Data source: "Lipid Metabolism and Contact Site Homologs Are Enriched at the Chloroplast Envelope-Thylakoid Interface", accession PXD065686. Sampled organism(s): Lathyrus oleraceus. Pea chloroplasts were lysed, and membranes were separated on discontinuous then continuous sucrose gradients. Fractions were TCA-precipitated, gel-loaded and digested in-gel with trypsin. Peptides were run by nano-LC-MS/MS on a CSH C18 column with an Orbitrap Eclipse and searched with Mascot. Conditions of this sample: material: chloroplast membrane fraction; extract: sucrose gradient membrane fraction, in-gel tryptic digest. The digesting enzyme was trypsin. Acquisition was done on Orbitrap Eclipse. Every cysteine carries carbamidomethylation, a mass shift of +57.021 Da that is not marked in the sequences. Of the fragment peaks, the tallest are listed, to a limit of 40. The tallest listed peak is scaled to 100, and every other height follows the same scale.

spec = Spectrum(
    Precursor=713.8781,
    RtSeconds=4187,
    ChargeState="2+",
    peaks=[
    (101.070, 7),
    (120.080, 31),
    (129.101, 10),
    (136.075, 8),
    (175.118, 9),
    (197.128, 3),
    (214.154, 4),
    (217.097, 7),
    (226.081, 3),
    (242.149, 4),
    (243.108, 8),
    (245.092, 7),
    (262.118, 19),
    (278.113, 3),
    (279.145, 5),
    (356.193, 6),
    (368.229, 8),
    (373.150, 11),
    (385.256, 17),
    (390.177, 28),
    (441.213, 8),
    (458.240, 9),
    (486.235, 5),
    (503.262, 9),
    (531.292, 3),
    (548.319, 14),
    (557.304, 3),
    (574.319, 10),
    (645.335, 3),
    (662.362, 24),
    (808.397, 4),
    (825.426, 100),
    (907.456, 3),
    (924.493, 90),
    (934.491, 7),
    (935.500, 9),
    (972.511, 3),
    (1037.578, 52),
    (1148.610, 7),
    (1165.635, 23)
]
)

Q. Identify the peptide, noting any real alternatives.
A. FNQLVYNYPIR
Match probability: 99%
Could also be: -

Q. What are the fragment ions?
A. 101.070 (imm Q); 120.080 (imm F); 136.075 (imm Y); 175.118 (y1); 214.154 (int. QL-CO); 242.149 (int. QL); 243.108 (int. NQ); 245.092 (b2-NH3); 262.118 (b2); 278.113 (int. YN); 356.193 (int. NQL); 368.229 (y3-NH3); 373.150 (b3-NH3); 385.256 (y3); 390.177 (b3); 486.235 (b4-NH3); 503.262 (b4); 531.292 (y4-NH3); 548.319 (y4); 645.335 (y5-NH3); 662.362 (y5); 808.397 (y6-NH3); 825.426 (y6); 924.493 (y7); 1037.578 (y8); 1148.610 (y9-NH3); 1165.635 (y9)

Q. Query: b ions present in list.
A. b2, b3 and b4.

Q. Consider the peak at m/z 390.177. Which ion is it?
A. At m/z 390.177: b3, corresponding to the first 3 residues (FNQ), charge 1+.